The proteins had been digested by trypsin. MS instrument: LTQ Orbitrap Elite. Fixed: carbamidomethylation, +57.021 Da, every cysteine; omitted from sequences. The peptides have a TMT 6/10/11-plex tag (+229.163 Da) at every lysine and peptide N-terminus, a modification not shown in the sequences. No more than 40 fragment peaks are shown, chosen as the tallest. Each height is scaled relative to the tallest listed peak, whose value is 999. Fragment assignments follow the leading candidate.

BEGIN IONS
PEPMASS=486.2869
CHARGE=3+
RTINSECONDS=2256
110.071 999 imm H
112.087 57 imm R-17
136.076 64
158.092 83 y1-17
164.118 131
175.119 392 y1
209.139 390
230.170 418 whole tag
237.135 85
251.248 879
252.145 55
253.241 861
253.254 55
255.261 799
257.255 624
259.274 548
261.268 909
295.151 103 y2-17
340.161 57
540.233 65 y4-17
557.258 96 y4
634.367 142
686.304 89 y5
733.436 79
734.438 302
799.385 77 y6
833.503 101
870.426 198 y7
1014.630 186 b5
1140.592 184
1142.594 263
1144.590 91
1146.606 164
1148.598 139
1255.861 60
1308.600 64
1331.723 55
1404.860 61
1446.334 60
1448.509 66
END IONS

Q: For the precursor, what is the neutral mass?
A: Evaluating 3 × (m/z − 1.00728) gives 1455.839 Da.

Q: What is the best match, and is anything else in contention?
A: KAIENMHR [99%]